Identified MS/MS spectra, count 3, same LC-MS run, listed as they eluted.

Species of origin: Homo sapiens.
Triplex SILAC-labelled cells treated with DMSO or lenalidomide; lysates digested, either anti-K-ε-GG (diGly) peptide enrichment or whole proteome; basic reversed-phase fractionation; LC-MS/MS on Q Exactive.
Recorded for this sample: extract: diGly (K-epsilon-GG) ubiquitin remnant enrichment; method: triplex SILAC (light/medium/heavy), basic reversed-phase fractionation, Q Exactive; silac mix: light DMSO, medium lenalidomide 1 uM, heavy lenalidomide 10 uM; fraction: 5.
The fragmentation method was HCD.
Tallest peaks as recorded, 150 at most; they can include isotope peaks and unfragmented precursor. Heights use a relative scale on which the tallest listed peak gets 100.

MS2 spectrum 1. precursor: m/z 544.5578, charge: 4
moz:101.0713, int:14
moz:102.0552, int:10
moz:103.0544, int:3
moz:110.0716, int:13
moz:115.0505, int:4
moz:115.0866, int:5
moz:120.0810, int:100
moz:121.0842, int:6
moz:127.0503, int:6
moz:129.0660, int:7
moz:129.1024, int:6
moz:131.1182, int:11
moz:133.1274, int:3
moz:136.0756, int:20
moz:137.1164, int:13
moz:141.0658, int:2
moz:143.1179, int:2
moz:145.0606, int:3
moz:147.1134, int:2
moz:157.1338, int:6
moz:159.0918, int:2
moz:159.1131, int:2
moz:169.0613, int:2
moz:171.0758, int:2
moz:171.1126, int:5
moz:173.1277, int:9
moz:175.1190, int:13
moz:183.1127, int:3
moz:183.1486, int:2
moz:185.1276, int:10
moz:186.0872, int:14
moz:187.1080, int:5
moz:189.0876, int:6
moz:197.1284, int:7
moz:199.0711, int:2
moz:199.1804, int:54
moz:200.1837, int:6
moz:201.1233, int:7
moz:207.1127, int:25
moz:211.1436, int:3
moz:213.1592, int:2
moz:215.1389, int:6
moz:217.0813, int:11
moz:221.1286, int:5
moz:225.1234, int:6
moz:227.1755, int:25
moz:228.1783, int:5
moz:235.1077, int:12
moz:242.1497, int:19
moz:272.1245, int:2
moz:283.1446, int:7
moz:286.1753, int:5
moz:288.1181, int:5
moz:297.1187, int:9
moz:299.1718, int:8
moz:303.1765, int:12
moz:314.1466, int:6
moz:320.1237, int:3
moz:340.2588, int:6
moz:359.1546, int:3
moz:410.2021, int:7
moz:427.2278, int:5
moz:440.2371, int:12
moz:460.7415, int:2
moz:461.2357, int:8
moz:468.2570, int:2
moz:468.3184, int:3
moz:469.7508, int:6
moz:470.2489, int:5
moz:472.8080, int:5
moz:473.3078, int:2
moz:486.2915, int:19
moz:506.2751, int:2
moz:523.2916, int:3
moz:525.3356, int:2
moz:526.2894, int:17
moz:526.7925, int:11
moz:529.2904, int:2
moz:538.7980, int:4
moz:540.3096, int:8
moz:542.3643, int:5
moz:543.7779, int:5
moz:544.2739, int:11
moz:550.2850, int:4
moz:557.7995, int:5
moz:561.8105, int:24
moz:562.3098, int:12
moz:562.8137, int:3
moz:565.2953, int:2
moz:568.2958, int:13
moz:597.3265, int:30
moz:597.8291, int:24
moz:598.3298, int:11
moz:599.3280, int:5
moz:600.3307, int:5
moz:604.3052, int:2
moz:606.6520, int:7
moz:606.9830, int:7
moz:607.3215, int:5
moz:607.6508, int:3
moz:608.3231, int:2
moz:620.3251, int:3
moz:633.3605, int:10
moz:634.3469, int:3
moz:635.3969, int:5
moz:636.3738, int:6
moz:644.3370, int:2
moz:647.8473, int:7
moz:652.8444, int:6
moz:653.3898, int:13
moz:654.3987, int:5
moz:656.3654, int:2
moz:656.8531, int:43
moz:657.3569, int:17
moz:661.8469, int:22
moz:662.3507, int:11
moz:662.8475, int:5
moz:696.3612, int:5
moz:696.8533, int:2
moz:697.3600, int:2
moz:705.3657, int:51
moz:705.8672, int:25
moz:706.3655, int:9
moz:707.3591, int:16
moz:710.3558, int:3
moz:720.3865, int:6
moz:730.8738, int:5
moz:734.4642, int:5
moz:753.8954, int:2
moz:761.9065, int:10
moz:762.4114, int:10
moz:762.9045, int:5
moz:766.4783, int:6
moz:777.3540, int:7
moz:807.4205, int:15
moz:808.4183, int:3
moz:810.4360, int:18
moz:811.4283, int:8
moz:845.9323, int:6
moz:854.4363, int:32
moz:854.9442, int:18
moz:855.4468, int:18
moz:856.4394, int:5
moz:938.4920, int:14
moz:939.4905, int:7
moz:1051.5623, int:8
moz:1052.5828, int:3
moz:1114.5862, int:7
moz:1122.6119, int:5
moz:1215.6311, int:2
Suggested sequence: LILQGQLSEAALQKQHQRN 0.99
Backbone bonds with an ion: 12 of 18 | Neutral mass: 2174.202 Da
Ion assignments:
101.0713  imm Q
102.0552  imm E
110.0716  imm H
115.0505  y1-H2O
199.1804  a2
200.1837  a2 isotope
227.1755  b2
228.1783  b2 isotope
272.1245  int EAA
288.1181  int SEA
299.1718  int LQG
314.1466  int QGQ
340.2588  b3
359.1546  int SEAA
427.2278  int LQGQ
461.2357  y7-NH3++
468.3184  b4
469.7508  y7++
470.2489  y7++ isotope
525.3356  b5
526.2894  y8++
526.7925  y8++ isotope
550.2850  int QHQR
561.8105  y9++
562.3098  y9++ isotope
562.8137  y9++ 2nd isotope
597.3265  y10++
597.8291  y10++ isotope
598.3298  y10++ 2nd isotope
635.3969  b6-H2O
636.3738  b6-NH3
652.8444  y11-H2O++
653.3898  b6
654.3987  b6 isotope
661.8469  y11++
662.3507  y11++ isotope
662.8475  y11++ 2nd isotope
696.3612  y12-H2O++
696.8533  y12-NH3++
697.3600  y12-NH3++ isotope
705.3657  y12++
705.8672  y12++ isotope
706.3655  y12++ 2nd isotope
761.9065  y13++
762.4114  y13++ isotope
766.4783  b7
810.4360  y6
845.9323  y15-NH3++
854.4363  y15++
854.9442  y15++ isotope
855.4468  y15++ 2nd isotope
938.4920  y7
939.4905  y7 isotope
1051.5623  y8
1122.6119  y9

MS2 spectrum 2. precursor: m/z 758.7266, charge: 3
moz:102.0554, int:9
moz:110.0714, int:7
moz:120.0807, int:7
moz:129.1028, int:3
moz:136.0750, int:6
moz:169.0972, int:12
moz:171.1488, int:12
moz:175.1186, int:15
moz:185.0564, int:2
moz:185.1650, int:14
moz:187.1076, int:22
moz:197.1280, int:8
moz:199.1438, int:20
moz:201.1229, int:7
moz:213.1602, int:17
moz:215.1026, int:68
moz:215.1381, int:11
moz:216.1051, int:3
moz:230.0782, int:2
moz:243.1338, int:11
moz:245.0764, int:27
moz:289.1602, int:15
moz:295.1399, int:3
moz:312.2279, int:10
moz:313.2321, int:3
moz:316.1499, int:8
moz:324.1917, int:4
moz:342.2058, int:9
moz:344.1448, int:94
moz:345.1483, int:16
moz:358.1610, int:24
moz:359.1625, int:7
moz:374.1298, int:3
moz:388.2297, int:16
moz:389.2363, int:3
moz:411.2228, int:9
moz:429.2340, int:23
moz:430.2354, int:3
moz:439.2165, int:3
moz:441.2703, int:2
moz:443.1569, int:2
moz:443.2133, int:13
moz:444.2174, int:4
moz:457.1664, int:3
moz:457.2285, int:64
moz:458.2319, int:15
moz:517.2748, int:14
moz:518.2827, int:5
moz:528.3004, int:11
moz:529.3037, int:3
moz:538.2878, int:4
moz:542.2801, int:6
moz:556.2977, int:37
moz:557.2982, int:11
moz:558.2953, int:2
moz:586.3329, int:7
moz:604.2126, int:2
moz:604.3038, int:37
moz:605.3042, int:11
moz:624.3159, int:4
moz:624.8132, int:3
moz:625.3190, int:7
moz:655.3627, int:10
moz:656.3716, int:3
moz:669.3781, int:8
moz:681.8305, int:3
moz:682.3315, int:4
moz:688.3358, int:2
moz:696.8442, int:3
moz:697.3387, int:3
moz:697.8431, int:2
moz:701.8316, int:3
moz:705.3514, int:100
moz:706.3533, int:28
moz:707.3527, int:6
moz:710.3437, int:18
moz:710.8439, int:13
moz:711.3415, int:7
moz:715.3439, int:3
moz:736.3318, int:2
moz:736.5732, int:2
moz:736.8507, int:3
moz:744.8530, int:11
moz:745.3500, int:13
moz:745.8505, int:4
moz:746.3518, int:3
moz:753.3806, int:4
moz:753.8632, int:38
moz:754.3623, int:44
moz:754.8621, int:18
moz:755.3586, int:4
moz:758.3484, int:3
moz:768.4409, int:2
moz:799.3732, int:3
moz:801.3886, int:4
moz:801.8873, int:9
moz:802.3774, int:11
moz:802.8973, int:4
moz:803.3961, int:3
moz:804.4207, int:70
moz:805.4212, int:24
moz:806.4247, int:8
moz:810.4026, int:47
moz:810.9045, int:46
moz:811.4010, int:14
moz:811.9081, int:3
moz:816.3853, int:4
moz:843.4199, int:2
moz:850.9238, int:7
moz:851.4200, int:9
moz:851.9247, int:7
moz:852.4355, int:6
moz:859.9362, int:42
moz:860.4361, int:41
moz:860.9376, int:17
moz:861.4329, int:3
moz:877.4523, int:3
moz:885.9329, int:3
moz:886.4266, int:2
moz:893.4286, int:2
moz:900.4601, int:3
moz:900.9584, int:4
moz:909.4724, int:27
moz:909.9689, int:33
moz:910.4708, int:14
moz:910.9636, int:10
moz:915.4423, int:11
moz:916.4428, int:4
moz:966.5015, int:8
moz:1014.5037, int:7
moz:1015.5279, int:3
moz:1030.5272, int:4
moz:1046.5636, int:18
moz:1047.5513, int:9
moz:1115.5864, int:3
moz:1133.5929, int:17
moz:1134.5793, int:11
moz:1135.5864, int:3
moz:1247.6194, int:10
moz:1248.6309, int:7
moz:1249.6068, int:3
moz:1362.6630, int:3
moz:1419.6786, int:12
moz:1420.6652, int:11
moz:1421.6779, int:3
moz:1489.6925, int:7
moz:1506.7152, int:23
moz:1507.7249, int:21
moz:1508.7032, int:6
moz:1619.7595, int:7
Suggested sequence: VDEIVVLSGDNSKVTSEVN[Deamidated]RL 0.90
Backbone bonds with an ion: 11 of 20 | Neutral mass: 2273.158 Da
Ion assignments:
187.1076  a2
215.1026  b2
216.1051  b2 isotope
243.1338  y4-NH3++
316.1499  a3
344.1448  b3
345.1483  b3 isotope
439.2165  b4-H2O
457.2285  b4
458.2319  b4 isotope
538.2878  b5-H2O
556.2977  b5
557.2982  b5 isotope
624.3159  y11++
624.8132  y11++ isotope
655.3627  b6
656.3716  b6 isotope
681.8305  y12++
682.3315  y12++ isotope
701.8316  y13-NH3++
710.3437  y13++
710.8439  y13++ isotope
711.3415  y13++ 2nd isotope
744.8530  y14-H2O++
745.3500  y14-NH3++
745.8505  y14-NH3++ isotope
746.3518  y14-NH3++ 2nd isotope
753.8632  y14++
754.3623  y14++ isotope
754.8621  y14++ 2nd isotope
755.3586  y14++ 3rd isotope
768.4409  b7
801.3886  y7-H2O
801.8873  y15-NH3++
802.3774  y7-NH3
810.4026  y15++
810.9045  y15++ isotope
811.4010  y15++ 2nd isotope
811.9081  y15++ 3rd isotope
850.9238  y16-H2O++
851.4200  y16-NH3++
851.9247  y16-NH3++ isotope
859.9362  y16++
860.4361  y16++ isotope
860.9376  y16++ 2nd isotope
861.4329  y16++ 3rd isotope
900.4601  y8-H2O
900.9584  y17-NH3++
909.4724  y17++
909.9689  y17++ isotope
910.4708  y17++ 2nd isotope
1030.5272  y19++
1046.5636  y9
1115.5864  y10-H2O
1133.5929  y10
1247.6194  y11
1248.6309  y11 isotope
1362.6630  y12
1419.6786  y13
1489.6925  y14-NH3
1506.7152  y14
1507.7249  y14 isotope

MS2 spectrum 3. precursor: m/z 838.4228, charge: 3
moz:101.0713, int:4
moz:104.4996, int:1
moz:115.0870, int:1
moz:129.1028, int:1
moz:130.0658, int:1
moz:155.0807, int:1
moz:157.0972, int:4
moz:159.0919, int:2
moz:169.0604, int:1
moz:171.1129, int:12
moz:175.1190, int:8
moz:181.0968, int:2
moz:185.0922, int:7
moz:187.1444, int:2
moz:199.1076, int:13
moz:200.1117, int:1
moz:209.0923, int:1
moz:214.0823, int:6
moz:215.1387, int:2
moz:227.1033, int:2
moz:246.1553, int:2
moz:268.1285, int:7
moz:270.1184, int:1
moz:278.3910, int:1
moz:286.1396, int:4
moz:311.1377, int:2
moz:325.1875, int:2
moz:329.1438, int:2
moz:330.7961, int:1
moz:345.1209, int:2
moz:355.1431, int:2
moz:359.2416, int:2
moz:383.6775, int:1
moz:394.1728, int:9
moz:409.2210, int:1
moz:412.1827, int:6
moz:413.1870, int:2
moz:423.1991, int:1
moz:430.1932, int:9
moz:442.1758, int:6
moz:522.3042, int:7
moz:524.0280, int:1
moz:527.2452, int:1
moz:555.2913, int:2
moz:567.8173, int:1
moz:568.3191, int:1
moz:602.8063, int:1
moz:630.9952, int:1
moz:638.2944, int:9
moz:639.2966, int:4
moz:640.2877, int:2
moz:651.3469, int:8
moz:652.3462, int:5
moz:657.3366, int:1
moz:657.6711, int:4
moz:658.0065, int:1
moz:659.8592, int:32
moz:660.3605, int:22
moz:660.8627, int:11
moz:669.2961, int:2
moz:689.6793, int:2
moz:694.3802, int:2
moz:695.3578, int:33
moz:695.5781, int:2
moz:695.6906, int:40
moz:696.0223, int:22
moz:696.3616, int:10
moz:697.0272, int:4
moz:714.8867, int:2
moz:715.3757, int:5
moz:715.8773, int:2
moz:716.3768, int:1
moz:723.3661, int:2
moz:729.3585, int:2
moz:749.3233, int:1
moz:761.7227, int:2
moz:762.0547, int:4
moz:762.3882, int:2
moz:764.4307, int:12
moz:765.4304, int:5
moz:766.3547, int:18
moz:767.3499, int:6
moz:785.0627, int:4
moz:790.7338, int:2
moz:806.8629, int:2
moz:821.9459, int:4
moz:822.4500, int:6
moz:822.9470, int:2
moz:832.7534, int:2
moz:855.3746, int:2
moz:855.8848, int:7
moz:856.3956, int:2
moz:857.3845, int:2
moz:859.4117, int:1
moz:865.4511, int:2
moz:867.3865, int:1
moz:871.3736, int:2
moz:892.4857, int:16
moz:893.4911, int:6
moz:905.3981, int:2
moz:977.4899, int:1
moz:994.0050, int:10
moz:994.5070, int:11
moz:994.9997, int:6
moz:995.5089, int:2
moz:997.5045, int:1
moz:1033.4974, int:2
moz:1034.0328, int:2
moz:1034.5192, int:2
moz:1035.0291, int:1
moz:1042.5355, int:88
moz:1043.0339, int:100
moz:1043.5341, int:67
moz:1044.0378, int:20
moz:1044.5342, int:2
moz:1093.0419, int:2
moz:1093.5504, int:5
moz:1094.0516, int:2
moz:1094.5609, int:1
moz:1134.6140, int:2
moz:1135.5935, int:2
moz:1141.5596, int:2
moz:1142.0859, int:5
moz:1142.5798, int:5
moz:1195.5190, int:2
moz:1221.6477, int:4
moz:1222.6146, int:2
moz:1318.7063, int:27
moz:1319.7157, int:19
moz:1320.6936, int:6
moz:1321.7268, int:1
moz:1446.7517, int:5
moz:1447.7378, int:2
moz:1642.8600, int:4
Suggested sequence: GSSPTPPC[Carbamidomethyl]SPVQPSKQ[Deamidated]LEYLARI 0.90
Backbone bonds with an ion: 8 of 22 | Neutral mass: 2512.247 Da
Ion assignments:
101.0713  imm Q
214.0823  b3-H2O
268.1285  int SPT-H2O
286.1396  int SPT
311.1377  b4-H2O
325.1875  int PVQ
329.1438  b4
345.1209  int PC[Carbamidomethyl]S
355.1431  int PPC[Carbamidomethyl]
359.2416  y3
412.1827  b5-H2O
413.1870  b5-H2O isotope
430.1932  b5
442.1758  int PPC[Carbamidomethyl]S
527.2452  b6
567.8173  y9++
568.3191  y9++ isotope
638.2944  int PPC[Carbamidomethyl]SPV
639.2966  int PPC[Carbamidomethyl]SPV isotope
651.3469  y11-NH3++
659.8592  y11++
660.3605  y11++ isotope
660.8627  y11++ 2nd isotope
669.2961  int PC[Carbamidomethyl]SPVQ
714.8867  y12-H2O++
715.3757  y12-NH3++
715.8773  y12-NH3++ isotope
716.3768  y12-NH3++ 2nd isotope
764.4307  y6
765.4304  y6 isotope
821.9459  y14++
822.4500  y14++ isotope
822.9470  y14++ 2nd isotope
832.7534  prec-NH3+++
871.3736  b9
994.0050  y17++
994.5070  y17++ isotope
994.9997  y17++ 2nd isotope
995.5089  y17++ 3rd isotope
1034.0328  y18-NH3++
1042.5355  y18++
1043.0339  y18++ isotope
1043.5341  y18++ 2nd isotope
1044.0378  y18++ 3rd isotope
1195.5190  b12
1318.7063  y11
1319.7157  y11 isotope